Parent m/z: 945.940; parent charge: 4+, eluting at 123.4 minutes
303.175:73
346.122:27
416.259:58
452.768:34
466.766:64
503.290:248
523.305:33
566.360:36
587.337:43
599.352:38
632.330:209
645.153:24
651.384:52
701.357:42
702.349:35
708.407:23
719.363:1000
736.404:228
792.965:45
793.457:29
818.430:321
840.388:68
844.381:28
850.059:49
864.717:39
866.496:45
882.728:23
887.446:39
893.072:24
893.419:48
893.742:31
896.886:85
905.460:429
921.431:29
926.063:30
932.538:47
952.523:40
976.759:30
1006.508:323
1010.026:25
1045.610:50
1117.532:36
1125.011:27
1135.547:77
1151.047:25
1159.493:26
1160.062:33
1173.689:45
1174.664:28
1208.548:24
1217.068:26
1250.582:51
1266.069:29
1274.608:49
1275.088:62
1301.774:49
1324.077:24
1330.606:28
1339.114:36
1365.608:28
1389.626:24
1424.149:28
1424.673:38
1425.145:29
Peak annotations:
- y(2) +QR, 303.175
- y(3) +L, 416.259
- y(4) +S, 503.290
- y(5) +E, 632.330
- y(6) +S, 719.363
- y(7) +V, 818.430
- y(8) +S, 905.460
- y(9) +T, 1006.508
- y(10) +E, 1135.547
- y(11) +D, 1250.582
- y(12) +D, 1365.608
- b(5), 599.352
- b(6) +H, 736.404
- b(8) +PV, 932.538
- b(8)^2, 466.766
- b(9) +L, 1045.610
- b(9)^2, 523.305
- b(10) +Q, 1173.689
- b(10)^2, 587.337
- b(11) +K, 1301.774
- b(11)^2, 651.384
- b(14)^2 +PSV, 792.965
- b(15)^2 +F, 866.496
- b(17)^2 +GD, 952.523
- b(18)^2 +D, 1010.026
- b(20)^2 +S[Phospho]D, 1151.047
- b(21)^2 +D, 1208.548
- b(22)^2 +D, 1266.069
- b(22)^3, 844.381
- b(23)^3 +D, 882.728
- y(6)-H2O, 701.357
- y(6)-NH3, 702.349
- y(8)-H2O, 887.446
- y(10)-H2O, 1117.532
- b(22)-H3PO4^2, 1217.068
- b(23)-H3PO4^2, 1274.608
- b(24)-H3PO4^2, 1339.114
- b(25)-H3PO4^2, 1389.626
- a(6), 708.407
- precursor-H3PO4^4, 921.431
- int DET, 346.122
- int PVLQK, 566.360
Top hit: KTQQLHPVLQKPSVFGDDS[Phospho]DDDDETSVSESLQR, probability 98%
Chemical formula: C155H247N44O64P | Calculated mass: 3779.7163 Da | Share of listed intensity explained: 84% | Measured neutral mass: 3779.731 Da | Residues whose order the peaks leave open: K1-L5, P7-V8, P12-V14, G16-D17, S19-D20, Q32-R33

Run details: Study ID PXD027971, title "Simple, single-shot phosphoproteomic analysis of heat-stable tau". The study covers Macaca mulatta and Rattus norvegicus. The digestion used trypsin. Spectra from Q Exactive.